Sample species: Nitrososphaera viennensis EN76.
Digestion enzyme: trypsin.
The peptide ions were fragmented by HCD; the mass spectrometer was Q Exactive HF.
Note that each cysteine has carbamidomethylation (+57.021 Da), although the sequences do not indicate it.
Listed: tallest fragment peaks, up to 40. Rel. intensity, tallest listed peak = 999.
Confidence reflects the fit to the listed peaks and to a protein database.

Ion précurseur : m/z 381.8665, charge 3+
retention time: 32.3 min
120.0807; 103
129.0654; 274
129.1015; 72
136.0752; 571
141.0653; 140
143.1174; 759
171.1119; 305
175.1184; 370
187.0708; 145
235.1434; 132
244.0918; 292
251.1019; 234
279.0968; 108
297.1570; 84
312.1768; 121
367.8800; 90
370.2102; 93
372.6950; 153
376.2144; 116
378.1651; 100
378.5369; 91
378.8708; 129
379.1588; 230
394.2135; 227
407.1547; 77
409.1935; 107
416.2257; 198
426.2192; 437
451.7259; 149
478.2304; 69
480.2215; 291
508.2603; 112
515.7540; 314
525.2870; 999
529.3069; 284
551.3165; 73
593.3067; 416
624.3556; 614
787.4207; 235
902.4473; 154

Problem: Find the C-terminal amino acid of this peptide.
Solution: Arginine, written R.

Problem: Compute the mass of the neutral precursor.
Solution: Mass (neutral) 1142.578 Da, computed as (m/z − 1.00728) × 3.

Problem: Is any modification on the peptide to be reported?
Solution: Modifications to report: none.

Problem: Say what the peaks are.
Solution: y4 at 525.29; a2 at 143.12; y5 at 624.36; imm. Y at 136.08; y3 at 426.22; y1 at 175.12; y9++ at 515.75; b2 at 171.11; internal-GAD at 244.09; internal-GA at 129.07; y6 at 787.42; internal-DY-CO at 251.10; y6++ at 394.21; y7 at 902.45; y7++ at 451.73; internal-AD at 187.07; y2 at 312.18; y4-NH3 at 508.26; internal-DY at 279.10; y3-NH3 at 409.19; internal-DYV at 378.17; internal-GADY at 407.15

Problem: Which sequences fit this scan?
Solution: LGADYVVNHR
Estimated confidence: 99%

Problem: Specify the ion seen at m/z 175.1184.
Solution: That peak, m/z 175.1184, is y1: the last residue (R), charge 1+.

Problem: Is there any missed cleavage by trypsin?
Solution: No missed sites.